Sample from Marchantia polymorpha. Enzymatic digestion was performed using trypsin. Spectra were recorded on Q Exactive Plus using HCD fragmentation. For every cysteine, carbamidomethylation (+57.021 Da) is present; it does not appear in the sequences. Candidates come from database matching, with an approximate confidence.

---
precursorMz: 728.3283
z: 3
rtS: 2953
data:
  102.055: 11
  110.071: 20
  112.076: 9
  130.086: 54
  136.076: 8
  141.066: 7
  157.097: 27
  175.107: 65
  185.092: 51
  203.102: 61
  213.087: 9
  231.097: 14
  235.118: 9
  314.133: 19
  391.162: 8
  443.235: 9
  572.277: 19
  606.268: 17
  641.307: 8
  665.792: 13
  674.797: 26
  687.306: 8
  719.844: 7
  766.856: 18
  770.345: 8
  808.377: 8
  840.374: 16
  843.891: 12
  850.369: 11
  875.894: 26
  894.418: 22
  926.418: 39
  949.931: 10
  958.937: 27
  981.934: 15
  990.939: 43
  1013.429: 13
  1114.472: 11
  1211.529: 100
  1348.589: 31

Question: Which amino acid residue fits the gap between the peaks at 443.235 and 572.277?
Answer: With a residue mass of 129.043, glutamate (E) matches the gap of 129.042.

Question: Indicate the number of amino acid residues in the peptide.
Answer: Peptide length = 19 residues.

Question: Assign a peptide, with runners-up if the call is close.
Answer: {"TTETAM[+15.9949]AIHPTYYDENGPR": "99%"}

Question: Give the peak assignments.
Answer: 1211.529 is y10 | 175.107 is a2 | 203.102 is b2 | 185.092 is b2-18 | 990.939 is y17^2+ | 926.418 is y16^2+ | 1348.589 is y11 | 958.937 is y17-64^2+ | 875.894 is y15^2+ | 674.797 is y11^2+ | 894.418 is y16-64^2+ | 110.071 is immonium H | 314.133 is b3-18 | 572.277 is y5 | 766.856 is y13^2+ | 606.268 is y10^2+ | 840.374 is y14^2+ | 981.934 is y17-18^2+ | 231.097 is internal TE | 665.792 is y11-18^2+ | 1013.429 is y8 | 843.891 is y15-64^2+ | 1114.472 is y9 | 102.055 is immonium E | 850.369 is y7 | 235.118 is internal HP | 213.087 is internal TE-18 | 443.235 is y4 | 136.076 is immonium Y | 808.377 is y14-64^2+ | 687.306 is y6 | 391.162 is internal TAM[+15.9949]A